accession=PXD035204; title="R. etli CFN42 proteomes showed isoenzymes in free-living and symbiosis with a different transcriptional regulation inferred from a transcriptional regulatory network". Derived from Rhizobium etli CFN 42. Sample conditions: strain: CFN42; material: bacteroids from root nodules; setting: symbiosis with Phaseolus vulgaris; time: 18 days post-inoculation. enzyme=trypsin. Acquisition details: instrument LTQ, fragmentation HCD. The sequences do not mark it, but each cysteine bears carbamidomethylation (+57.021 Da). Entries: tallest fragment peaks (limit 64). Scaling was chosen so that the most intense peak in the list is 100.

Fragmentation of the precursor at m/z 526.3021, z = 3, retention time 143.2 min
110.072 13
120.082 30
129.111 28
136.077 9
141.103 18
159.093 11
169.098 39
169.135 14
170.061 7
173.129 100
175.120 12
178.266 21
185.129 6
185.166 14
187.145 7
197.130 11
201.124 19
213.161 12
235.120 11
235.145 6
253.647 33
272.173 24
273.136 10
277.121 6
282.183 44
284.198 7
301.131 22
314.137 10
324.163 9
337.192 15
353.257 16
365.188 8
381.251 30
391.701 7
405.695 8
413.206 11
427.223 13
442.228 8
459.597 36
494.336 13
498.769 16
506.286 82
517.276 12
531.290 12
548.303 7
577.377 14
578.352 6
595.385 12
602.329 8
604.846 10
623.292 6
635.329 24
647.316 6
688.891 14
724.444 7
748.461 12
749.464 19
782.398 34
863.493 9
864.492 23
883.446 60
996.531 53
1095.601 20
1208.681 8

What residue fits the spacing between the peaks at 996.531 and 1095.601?
The match is valine (V): gap 99.070, residue mass 99.068.

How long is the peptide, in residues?
14 residues long.

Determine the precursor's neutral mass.
1575.884 Da = 3 × (m/z − 1.00728).

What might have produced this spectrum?
SIPALVLTFEPHPR
How sure: 99%
Other candidates: none

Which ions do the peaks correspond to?
ion	m/z
H immonium	110.072
F immonium	120.082
int. PA-28	141.103
int. PA	169.098
a2	173.129
y1	175.120
int. AL	185.129
int. LV-28	185.166
b2	201.124
int. LV	213.161
int. PH	235.120
y4(2+)	253.647
y2	272.173
int. FE	277.121
int. IPA	282.183
int. ALV	284.198
int. PALV	381.251
y6(2+)	391.701
y7(2+)	442.228
y12(3+)	459.597
int. PALVL	494.336
y8(2+)	498.769
y4	506.286
y9(2+)	548.303
int. PALVLT	595.385
y10(2+)	604.846
y5	635.329
y12(2+)	688.891
y6	782.398
y7	883.446
y8	996.531
y9	1095.601
y10	1208.681